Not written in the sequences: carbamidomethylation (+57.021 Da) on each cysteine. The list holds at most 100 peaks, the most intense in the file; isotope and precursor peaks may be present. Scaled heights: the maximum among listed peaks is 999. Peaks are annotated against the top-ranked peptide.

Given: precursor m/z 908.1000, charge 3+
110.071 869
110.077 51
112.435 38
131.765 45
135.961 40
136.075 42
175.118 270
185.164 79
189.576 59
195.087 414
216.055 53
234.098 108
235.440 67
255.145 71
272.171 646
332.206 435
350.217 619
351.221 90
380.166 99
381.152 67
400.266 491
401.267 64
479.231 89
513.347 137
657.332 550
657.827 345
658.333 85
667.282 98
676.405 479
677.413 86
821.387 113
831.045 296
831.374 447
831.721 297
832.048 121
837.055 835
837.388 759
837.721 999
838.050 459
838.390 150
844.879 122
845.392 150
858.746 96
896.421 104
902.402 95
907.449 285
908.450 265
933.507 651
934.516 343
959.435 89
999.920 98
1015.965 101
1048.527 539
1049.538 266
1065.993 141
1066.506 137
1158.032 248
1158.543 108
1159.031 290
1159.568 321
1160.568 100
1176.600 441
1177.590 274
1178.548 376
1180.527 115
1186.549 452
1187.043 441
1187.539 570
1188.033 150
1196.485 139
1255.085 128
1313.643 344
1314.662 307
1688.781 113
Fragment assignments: 175.118 y1, 272.171 y2, 400.266 y3, 513.347 y4, 676.405 y5, 933.507 y7, 1048.527 y8, 1176.600 y9, 1313.643 y10, 657.332 y10²⁺, 1688.781 y13, 844.879 y13²⁺, 902.402 y14²⁺, 1015.965 y16²⁺, 1158.032 y19²⁺, 1186.549 y20²⁺, 1255.085 y21²⁺, 837.055 y21³⁺, 350.217 b3, 255.145 y2-NH3, 1159.568 y9-NH3, 332.206 b3-H2O, 185.164 a2, 195.087 int. HG, 380.166 int. HGGQ, 381.152 int. DHQ, 110.071 immonium H, 136.075 immonium Y, 351.221 b3 M+1, 401.267 y3 M+1, 677.413 y5 M+1, 837.388 y21³⁺ M+1, 837.721 y21³⁺ M+2, 838.050 y21³⁺ M+3, 934.516 y7 M+1, 1049.538 y8 M+1, 1158.543 y19²⁺ M+1, 1160.568 y9-NH3 M+1, 1187.043 y20²⁺ M+1, 1187.539 y20²⁺ M+2, 1188.033 y20²⁺ M+3
Plausible peptides: {"LVHGGQVNLDMEDHQDQEYIKPR at M+1": "good, 90%"}
Explained intensity: 72%
Backbone bonds with an ion: 15 of 22
Protein: UBX domain-containing protein 2B (UBXN2B, Q14CS0)
Species: Homo sapiens

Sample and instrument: Organism of origin: Homo sapiens. The protease here was trypsin. MS2 fragmentation method: HCD.